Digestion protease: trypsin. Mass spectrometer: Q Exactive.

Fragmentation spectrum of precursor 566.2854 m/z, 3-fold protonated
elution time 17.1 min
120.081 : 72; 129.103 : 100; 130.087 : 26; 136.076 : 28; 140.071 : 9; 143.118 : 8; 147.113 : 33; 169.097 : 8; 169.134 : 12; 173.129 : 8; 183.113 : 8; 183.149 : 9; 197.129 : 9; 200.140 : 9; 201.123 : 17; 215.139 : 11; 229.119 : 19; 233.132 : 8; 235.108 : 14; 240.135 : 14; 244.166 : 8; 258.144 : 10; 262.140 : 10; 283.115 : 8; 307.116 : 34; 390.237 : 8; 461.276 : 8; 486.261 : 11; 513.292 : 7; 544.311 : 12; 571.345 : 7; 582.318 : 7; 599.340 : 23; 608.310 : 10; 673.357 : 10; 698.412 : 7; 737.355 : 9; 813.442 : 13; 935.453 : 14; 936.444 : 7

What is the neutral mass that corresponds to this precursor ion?
Taking the proton mass 1.00728 off the m/z and then multiplying by 3 gives 1695.834 Da.

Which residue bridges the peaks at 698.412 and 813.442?
Measured gap 115.030 versus residue mass 115.027: a match to aspartate (D).

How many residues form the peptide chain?
A total of 14 residues.

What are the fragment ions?
y1 147.113, y2 262.140, y3 390.237, y4 461.276, y5 608.310, y6 737.355, b2 258.144, b4 486.261, b5 599.340, b6 698.412, b7 813.442, y1-H2O 129.103, y1-NH3 130.087, y5-CH4SO 544.311, y6-CH4SO 673.357, y8-CH4SO 935.453, b2-H2O 240.135, b5-NH3 582.318, a5 571.345, int(AK) 200.140, int(EV-CO) 201.123, int(EV) 229.119, imm F 120.081

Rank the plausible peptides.
KEVEIVDFEM(ox)AKDK
ID confidence: very likely, 90%

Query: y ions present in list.
y1, y2, y3, y4, y5 and y6.

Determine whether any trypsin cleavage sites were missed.
2, after K1 and K12.

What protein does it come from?
ATP-dependent zinc metalloprotease FtsH (ftsH, A0A0K2GB75), residues 380 to 393.

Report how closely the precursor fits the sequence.
Theoretical m/z = 566.2869, thus error = -2.7 ppm.